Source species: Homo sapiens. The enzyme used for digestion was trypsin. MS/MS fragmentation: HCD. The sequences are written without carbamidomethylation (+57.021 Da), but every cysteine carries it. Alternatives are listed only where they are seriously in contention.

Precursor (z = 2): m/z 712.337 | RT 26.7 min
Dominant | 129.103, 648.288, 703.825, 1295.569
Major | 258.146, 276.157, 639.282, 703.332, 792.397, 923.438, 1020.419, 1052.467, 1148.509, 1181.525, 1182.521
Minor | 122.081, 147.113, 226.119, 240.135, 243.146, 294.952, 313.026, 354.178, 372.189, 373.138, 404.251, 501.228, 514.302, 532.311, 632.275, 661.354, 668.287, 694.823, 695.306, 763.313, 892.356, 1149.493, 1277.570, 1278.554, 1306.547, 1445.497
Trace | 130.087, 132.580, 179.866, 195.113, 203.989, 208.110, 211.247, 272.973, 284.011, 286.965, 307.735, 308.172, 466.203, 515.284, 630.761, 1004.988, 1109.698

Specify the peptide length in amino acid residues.
Residues: 11.

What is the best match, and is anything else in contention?
KNEEMMEQKEK
P(correct): 99%

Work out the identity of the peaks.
{"129.103": "y1-H2O", "703.825": "precursor-NH3^2", "1295.569": "y10", "648.288": "y10^2", "703.332": "precursor-H2O^2", "639.282": "b10^2", "923.438": "y7", "1182.521": "y9 iso1", "276.157": "y2", "1052.467": "y8", "1181.525": "y9", "1020.419": "b8", "792.397": "y6", "1148.509": "b9", "258.146": "y2-H2O", "892.356": "b7", "763.313": "b6", "226.119": "b2-NH3", "532.311": "y4", "1278.554": "y10-NH3", "404.251": "y3", "147.113": "y1", "243.146": "b2", "661.354": "y5", "1277.570": "b10", "501.228": "b4", "372.189": "b3", "354.178": "b3-H2O", "373.138": "internal NEE", "632.275": "b5", "514.302": "y4-H2O", "630.761": "b10-NH3^2", "515.284": "y4-NH3", "130.087": "y1-NH3"}

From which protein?
Guanylate-binding protein 2 (GBP2, P32456), residues 510 to 520.